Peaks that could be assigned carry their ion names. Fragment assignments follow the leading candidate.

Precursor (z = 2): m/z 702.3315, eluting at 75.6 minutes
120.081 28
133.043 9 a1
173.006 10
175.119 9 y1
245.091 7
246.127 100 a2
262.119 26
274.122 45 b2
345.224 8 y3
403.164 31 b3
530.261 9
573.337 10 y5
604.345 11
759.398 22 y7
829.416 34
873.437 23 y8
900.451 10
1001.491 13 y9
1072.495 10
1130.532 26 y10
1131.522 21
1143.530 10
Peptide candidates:
- C(cam)LEQNGEVEGLR (confidence 0.99)
Modifications: carbamidomethylation on C1
Error: -1.9 ppm
Intensity explained: 63%
Bond coverage: 7 of 11
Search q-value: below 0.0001
Stretches of unproven order: C1-L2, G6-E7, V8-E9, G10-L11
Probably mixed in: FNAGDAPDSLGANR (2+), giving b2 262.119, y8 829.416, y9 900.451, y11 1072.495, y12 1143.530

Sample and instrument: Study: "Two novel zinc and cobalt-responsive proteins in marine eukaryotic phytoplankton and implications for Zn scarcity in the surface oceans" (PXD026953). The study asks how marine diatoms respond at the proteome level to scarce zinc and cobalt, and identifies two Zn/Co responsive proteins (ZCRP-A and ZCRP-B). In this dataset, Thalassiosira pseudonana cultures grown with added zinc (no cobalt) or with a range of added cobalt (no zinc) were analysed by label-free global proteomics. Conditions of this sample: organism: Thalassiosira pseudonana; strain: CCMP1335; material: whole cells; treatment: zinc added (no cobalt); time: log phase; medium: EDTA-buffered trace metal seawater medium. Digestion was done with trypsin. Spectrometer: Q Exactive.